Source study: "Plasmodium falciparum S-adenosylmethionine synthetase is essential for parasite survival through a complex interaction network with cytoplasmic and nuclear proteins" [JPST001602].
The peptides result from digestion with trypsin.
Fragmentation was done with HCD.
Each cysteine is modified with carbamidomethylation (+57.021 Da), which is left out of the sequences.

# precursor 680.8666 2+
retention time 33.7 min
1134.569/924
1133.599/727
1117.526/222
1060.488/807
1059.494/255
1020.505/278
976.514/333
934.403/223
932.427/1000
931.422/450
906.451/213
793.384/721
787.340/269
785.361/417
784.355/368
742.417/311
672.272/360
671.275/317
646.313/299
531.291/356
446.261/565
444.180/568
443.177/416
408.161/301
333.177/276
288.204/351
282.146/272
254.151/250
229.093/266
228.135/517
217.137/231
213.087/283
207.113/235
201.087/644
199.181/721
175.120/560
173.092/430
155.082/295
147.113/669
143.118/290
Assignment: IINNLFDINER
Confidence: confident, 99%
Calculated monoisotopic mass: 1359.7147 Da
Error: +2.9 ppm
Explained intensity: 25%
Backbone bonds with an ion: 7 of 10
Measured neutral mass: 1359.719 Da
Residues the ladder does not order: I8-E10
Annotation:
175.120 → y1
199.181 → a2
531.291 → y4
646.313 → y5
793.384 → y6
906.451 → y7
1020.505 → y8
1117.526 → y9-NH3
1134.569 → y9
Apparently also in the isolation window: YDSVHGQFPCEVTHADGFLLIGEK/4 at m/z 680.58, with y1 147.113, y3 333.177, y4 446.261, b7 787.340, b8 934.403